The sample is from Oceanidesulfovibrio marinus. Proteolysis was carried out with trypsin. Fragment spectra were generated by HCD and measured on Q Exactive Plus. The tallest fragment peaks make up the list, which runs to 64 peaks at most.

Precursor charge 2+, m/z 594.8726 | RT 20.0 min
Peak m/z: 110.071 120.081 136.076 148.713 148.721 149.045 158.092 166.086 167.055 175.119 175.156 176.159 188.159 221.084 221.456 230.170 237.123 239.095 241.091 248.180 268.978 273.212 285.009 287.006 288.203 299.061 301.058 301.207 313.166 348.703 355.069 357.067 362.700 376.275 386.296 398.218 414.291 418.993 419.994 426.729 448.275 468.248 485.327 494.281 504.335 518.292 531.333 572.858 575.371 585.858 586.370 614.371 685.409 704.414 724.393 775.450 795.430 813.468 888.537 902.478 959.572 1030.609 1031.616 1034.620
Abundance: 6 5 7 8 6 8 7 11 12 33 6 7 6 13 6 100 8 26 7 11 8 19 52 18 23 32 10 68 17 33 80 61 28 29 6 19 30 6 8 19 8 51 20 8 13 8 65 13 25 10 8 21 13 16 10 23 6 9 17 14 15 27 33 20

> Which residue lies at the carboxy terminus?
Lysine, written K.

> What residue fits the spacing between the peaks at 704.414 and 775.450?
Subtraction gives 71.036, which matches the residue mass of alanine (A) (71.037).

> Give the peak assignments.
230.170  whole tag
273.212  a1
301.207  b1
376.275  y1
386.296  a2
414.291  b2
485.327  b3
504.335  y2
575.371  y3
614.371  b4
685.409  b5
704.414  y4
775.450  y5
813.468  b6
888.537  y6

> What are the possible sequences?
{"(+229.16)-ALAEAQK(+229.16)": 0.99}

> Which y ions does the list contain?
y1, y2, y3, y4, y5 and y6.